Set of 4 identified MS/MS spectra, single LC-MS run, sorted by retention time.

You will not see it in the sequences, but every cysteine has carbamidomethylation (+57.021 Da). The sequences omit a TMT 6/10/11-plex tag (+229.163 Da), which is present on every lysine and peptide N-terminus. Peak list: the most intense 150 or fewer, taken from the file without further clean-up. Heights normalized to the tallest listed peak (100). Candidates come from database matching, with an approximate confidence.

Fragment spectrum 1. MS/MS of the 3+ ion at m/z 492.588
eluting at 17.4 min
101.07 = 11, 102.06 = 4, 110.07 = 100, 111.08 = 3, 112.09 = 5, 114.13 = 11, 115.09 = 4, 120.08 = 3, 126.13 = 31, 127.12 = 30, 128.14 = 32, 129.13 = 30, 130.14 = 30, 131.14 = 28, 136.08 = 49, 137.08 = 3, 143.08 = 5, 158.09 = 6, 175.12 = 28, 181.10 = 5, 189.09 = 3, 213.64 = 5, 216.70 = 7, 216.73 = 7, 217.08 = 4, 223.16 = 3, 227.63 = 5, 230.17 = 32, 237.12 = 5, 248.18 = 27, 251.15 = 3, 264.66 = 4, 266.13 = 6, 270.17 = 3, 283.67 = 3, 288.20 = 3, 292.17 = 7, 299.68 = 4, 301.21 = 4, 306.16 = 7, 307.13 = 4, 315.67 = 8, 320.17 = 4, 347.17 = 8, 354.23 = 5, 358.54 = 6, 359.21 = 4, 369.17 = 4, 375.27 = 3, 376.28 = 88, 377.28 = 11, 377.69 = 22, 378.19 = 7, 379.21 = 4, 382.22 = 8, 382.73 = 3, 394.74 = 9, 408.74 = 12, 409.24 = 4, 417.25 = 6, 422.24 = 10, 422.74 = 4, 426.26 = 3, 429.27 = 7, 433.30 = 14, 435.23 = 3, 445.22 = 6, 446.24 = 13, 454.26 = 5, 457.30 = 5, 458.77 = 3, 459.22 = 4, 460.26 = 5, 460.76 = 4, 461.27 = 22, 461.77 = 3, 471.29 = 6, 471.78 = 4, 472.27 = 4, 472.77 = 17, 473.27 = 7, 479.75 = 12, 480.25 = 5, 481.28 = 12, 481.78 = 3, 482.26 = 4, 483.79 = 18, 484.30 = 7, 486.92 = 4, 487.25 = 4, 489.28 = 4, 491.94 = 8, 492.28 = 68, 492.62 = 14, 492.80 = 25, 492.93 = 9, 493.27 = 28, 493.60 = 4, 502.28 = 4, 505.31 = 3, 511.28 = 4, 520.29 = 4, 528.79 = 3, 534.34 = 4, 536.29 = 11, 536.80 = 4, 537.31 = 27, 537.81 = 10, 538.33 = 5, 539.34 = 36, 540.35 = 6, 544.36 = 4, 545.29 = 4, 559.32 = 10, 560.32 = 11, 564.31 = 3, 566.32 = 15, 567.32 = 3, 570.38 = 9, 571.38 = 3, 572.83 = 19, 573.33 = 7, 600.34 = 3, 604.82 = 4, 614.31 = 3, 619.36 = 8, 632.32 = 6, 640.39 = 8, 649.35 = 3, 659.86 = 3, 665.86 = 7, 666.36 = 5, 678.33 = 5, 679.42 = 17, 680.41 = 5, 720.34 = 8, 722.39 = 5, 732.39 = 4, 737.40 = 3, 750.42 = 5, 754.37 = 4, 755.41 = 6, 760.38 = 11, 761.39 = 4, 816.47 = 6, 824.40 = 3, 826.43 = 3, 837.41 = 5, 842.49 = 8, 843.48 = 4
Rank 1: SHGQDYLVGN(deam)R
Probability: 0.98
Calculated mass: 1474.7367 Da
Explained intensity: 35%
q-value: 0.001
What each peak is: 101.07 = Q immonium, 110.07 = H immonium, 111.08 = H immonium iso1, 112.09 = R-NH3 immonium, 126.13 = reporter, 127.12 = reporter, 128.14 = reporter, 129.13 = reporter, 130.14 = reporter, 131.14 = reporter, 136.08 = Y immonium, 137.08 = Y immonium iso1, 158.09 = y1-NH3, 175.12 = y1, 227.63 = b2++, 230.17 = cleaved tag, 320.17 = b4++, 347.17 = y3, 369.17 = b5-NH3++, 377.69 = b5++, 378.19 = b5++ iso1, 446.24 = y4, 454.26 = b2, 459.22 = b6++, 486.92 = precursor-NH3+++, 487.25 = precursor-NH3+++ iso1, 511.28 = b3, 559.32 = y5, 722.39 = y6, 754.37 = b5, 837.41 = y7

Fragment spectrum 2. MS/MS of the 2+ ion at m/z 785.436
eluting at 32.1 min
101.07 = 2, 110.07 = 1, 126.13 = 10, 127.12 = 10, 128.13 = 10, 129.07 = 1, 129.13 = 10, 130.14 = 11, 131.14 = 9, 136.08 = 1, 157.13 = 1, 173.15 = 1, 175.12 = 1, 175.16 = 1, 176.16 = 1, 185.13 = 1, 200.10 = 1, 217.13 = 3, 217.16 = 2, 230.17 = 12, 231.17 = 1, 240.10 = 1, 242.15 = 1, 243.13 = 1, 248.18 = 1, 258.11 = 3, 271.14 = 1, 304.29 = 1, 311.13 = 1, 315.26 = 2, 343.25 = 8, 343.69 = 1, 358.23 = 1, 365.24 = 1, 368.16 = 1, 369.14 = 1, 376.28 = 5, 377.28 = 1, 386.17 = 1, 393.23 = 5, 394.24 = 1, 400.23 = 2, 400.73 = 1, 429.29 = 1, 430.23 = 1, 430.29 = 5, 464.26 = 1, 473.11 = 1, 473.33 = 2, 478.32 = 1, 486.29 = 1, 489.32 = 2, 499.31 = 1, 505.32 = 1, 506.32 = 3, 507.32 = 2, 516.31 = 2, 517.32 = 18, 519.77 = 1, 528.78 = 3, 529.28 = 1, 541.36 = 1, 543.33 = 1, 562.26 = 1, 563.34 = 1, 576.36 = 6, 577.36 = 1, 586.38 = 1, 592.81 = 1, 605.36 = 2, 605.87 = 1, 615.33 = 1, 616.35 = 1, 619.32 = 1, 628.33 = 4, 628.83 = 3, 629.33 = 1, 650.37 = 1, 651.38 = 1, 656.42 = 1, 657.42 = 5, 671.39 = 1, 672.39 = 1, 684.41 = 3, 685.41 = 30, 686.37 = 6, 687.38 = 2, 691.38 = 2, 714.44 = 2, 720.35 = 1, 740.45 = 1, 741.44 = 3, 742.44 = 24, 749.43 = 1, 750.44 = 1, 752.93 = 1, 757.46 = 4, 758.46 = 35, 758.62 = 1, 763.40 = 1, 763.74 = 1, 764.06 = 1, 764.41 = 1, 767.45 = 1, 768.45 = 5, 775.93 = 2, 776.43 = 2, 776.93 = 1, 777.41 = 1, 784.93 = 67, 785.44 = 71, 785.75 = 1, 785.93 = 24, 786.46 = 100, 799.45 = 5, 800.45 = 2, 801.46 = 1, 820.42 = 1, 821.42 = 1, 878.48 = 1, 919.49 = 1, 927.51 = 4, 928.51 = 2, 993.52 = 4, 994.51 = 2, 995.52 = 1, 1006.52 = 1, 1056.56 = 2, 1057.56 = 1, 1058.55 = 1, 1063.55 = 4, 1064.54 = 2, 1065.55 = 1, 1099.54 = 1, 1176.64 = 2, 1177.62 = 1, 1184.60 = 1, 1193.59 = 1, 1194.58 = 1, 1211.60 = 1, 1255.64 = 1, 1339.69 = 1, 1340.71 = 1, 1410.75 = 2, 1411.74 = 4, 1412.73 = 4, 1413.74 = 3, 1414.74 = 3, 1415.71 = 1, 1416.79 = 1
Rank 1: YIGSVEDAEK isolated at M+1
Probability: 0.99
Calculated mass: 1567.8499 Da
Explained intensity: 45%
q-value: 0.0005
Protein match: Pre-mRNA-processing factor 17 (Cdc40, B2RYC1)
Protein's organism: Rattus norvegicus
What each peak is: 126.13 = reporter, 127.12 = reporter, 128.13 = reporter, 129.13 = reporter, 130.14 = reporter, 131.14 = reporter, 136.08 = Y immonium, 230.17 = cleaved tag, 231.17 = cleaved tag iso1, 365.24 = a1, 376.28 = y1, 377.28 = y1 iso1, 393.23 = b1, 394.24 = b1 iso1, 478.32 = a2, 505.32 = y2, 506.32 = b2, 507.32 = b2 iso1, 563.34 = b3, 576.36 = y3, 577.36 = y3 iso1, 650.37 = b4, 651.38 = b4 iso1, 691.38 = y4, 749.43 = b5, 775.93 = precursor-H2O++, 776.43 = precursor-H2O++ iso1, 776.93 = precursor-H2O++ iso2, 784.93 = precursor++, 785.44 = precursor++ iso1, 785.93 = precursor++ iso2, 820.42 = y5, 821.42 = y5 iso1, 878.48 = b6, 919.49 = y6, 993.52 = b7, 994.51 = b7 iso1, 995.52 = b7 iso2, 1006.52 = y7, 1063.55 = y8, 1064.54 = b8, 1176.64 = y9, 1193.59 = b9

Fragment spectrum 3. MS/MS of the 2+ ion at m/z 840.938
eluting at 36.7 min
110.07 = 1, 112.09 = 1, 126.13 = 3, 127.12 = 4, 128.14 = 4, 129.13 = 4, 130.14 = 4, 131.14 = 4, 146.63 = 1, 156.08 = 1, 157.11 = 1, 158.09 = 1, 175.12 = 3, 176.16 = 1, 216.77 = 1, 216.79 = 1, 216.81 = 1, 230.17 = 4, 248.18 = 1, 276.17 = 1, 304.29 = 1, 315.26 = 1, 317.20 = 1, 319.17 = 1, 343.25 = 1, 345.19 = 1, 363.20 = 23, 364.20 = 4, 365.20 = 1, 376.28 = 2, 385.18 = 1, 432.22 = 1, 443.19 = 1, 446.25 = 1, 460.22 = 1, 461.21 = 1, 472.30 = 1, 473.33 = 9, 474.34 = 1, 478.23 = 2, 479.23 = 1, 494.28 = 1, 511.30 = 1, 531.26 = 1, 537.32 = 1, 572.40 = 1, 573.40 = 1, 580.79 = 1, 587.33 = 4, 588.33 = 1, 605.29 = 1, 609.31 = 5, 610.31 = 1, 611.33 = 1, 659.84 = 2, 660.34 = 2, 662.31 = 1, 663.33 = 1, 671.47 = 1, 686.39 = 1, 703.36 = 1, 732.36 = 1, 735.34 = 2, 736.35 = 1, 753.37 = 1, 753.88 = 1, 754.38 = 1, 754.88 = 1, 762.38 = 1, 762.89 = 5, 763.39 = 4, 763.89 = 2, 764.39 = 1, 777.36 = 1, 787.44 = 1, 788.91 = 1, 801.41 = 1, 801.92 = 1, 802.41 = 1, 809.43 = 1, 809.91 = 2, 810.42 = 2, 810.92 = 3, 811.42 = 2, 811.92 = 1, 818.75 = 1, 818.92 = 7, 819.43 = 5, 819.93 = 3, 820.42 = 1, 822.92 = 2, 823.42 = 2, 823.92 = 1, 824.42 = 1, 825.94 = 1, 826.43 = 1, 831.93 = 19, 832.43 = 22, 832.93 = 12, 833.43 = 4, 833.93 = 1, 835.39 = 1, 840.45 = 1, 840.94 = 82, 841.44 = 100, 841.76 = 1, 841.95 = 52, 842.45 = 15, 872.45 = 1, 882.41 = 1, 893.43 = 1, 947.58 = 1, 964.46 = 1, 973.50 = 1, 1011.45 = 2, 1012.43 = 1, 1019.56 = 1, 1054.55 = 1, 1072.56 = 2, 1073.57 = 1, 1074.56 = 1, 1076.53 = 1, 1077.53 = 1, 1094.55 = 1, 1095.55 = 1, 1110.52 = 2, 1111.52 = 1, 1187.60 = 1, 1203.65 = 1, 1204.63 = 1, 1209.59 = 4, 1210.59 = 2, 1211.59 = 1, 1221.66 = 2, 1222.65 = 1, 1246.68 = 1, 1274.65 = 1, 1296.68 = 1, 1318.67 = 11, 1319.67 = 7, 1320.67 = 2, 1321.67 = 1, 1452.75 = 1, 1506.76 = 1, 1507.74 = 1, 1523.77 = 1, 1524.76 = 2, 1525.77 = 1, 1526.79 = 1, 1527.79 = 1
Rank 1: IEDVTPIPSDSTR plus a sodium ion in place of a proton (+21.982 Da), site not determined
Probability: 0.90
Protein match: Small ribosomal subunit protein uS11 (Rps14, P13471)
Protein's organism: Rattus norvegicus
What each peak is: 112.09 = R-NH3 immonium, 126.13 = reporter, 127.12 = reporter, 128.14 = reporter, 129.13 = reporter, 130.14 = reporter, 131.14 = reporter, 157.11 = y1-H2O, 158.09 = y1-NH3, 175.12 = y1, 230.17 = cleaved tag, 276.17 = y2, 315.26 = a1, 343.25 = b1, 345.19 = y3-H2O, 363.20 = y3, 364.20 = y3 iso1, 365.20 = y3 iso2, 460.22 = y4-H2O, 461.21 = y4-NH3, 472.30 = b2, 478.23 = y4, 479.23 = y4 iso1, 605.29 = y11++, 609.31 = b3, 610.31 = b3 iso1, 662.31 = y6, 809.43 = b5, 831.93 = precursor-H2O++, 832.43 = precursor-NH3++, 832.93 = precursor-NH3++ iso1, 833.43 = precursor-NH3++ iso2, 833.93 = precursor-NH3++ iso3, 840.94 = precursor++, 841.44 = precursor++ iso1, 841.95 = precursor++ iso2, 842.45 = precursor++ iso3, 872.45 = y8, 973.50 = y9, 1019.56 = b7, 1054.55 = y10-H2O, 1072.56 = y10, 1203.65 = b9, 1209.59 = y11, 1210.59 = y11 iso1, 1211.59 = y11 iso2, 1318.67 = b10, 1319.67 = b10 iso1, 1320.67 = b10 iso2, 1321.67 = b10 iso3, 1506.76 = b12

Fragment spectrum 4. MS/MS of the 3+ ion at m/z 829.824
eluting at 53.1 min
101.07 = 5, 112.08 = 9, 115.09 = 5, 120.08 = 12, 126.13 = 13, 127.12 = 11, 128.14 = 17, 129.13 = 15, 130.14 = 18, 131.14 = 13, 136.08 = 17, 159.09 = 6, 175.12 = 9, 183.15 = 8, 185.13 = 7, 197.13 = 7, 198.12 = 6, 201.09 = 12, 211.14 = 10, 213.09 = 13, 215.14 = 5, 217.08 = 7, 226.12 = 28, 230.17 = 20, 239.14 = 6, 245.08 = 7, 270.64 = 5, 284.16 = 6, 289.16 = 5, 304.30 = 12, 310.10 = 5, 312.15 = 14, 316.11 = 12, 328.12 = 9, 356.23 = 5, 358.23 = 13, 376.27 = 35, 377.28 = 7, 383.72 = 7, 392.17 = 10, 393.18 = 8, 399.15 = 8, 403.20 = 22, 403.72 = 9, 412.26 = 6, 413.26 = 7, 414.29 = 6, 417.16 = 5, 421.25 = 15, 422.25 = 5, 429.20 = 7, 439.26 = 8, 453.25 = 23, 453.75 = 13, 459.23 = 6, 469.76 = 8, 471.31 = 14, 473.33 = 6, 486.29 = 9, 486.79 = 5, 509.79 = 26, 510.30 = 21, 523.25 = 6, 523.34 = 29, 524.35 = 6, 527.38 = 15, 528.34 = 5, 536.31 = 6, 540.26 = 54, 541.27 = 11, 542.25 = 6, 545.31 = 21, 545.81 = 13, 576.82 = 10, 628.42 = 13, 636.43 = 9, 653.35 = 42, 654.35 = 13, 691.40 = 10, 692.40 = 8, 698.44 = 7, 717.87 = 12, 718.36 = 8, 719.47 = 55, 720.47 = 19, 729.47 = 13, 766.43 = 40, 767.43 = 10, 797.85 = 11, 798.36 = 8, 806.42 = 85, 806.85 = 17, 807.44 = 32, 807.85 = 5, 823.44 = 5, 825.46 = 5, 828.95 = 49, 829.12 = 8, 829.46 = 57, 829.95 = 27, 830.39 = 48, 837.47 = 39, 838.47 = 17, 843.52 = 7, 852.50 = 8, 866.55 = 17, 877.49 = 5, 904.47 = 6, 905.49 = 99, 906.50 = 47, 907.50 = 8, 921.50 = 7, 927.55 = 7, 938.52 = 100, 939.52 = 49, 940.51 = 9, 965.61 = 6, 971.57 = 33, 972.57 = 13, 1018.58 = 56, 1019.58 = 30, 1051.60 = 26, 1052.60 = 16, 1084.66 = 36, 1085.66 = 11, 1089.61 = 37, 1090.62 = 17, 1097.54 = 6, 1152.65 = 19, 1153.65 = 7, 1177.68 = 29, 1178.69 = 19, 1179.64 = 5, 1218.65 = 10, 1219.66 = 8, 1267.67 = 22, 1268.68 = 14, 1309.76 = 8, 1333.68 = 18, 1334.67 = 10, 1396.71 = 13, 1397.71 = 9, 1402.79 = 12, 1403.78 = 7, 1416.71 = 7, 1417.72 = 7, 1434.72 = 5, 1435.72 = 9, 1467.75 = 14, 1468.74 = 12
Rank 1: ALLTTNQLPQPDVFPVFK isolated at M+1
Probability: 0.99
Calculated mass: 2485.4350 Da
Explained intensity: 21%
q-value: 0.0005
Protein match: Protein AATF (Aatf, Q9QYW0)
Protein's organism: Rattus norvegicus
What each peak is: 101.07 = Q immonium, 120.08 = F immonium, 126.13 = reporter, 127.12 = reporter, 128.14 = reporter, 129.13 = reporter, 130.14 = reporter, 131.14 = reporter, 230.17 = cleaved tag, 376.27 = y1, 377.28 = y1 iso1, 414.29 = b2, 523.34 = y2, 524.35 = y2 iso1, 527.38 = b3, 628.42 = b4, 719.47 = y4, 720.47 = y4 iso1, 729.47 = b5, 843.52 = b6, 866.55 = y5, 921.50 = y14-NH3++, 965.61 = y6, 971.57 = b7, 1084.66 = b8, 1085.66 = b8 iso1, 1177.68 = y8, 1178.69 = y8 iso1, 1309.76 = b10, 1402.79 = y10, 1403.78 = y10 iso1

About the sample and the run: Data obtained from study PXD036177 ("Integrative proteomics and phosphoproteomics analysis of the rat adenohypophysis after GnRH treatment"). Species: Rattus norvegicus. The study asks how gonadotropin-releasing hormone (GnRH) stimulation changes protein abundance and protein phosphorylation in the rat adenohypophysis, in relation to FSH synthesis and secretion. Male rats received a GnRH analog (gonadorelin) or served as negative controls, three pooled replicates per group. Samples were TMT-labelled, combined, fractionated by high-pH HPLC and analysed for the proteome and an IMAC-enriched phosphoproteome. Digest: trypsin. These are HCD spectra acquired on Q Exactive HF.